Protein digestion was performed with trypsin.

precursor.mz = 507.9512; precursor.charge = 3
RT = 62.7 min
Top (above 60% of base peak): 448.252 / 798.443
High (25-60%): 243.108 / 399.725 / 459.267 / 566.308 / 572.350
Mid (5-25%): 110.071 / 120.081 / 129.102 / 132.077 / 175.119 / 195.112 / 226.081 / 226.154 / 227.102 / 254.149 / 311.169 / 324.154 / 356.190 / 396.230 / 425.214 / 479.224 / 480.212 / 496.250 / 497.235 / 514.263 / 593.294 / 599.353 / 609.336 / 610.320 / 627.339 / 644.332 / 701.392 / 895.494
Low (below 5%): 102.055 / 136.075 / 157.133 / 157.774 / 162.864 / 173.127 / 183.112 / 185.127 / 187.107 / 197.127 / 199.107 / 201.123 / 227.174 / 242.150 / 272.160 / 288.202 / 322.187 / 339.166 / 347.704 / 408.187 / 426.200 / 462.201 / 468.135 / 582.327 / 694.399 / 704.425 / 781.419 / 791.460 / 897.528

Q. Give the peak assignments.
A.
- y1 +R, 175.119
- y2 +L, 288.202
- y4 +GN, 459.267
- y5 +L, 572.350
- y6 +E, 701.392
- y7 +P, 798.443
- y7^2+, 399.725
- y8 +P, 895.494
- y8^2+, 448.252
- b2 +NQ, 243.108
- b3 +L, 356.190
- b5 +SA, 514.263
- b6 +L, 627.339
- y7-NH3, 781.419
- b2-NH3, 226.081
- b3-NH3, 339.166
- b4-H2O, 425.214
- b4-NH3, 426.200
- b5-H2O, 496.250
- b5-NH3, 497.235
- b6-H2O, 609.336
- b6-NH3, 610.320
- a6, 599.353
- AL-CO internal, 157.133
- LS-CO internal, 173.127
- LS-H2O internal, 183.112
- AL internal, 185.127
- PP internal, 195.112
- PE-CO internal, 199.107
- LS internal, 201.123
- PE internal, 227.102
- QL internal, 242.150
- LSA-H2O internal, 254.149
- LSA internal, 272.160
- PPE internal, 324.154
- Imm-E, 102.055

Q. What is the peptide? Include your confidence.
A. NQLSALPPELGNLR
Confidence in the match: 99%
Could also be: -

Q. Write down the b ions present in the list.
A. b2, b3, b5 and b6.

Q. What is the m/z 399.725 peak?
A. mz=399.725; ion=y7^2+; description=the last 7 residues (PELGNLR), charge 2+

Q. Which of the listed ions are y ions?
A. y1, y2, y4, y5, y6, y7 and y8.

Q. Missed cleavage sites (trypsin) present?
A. No missed cleavages.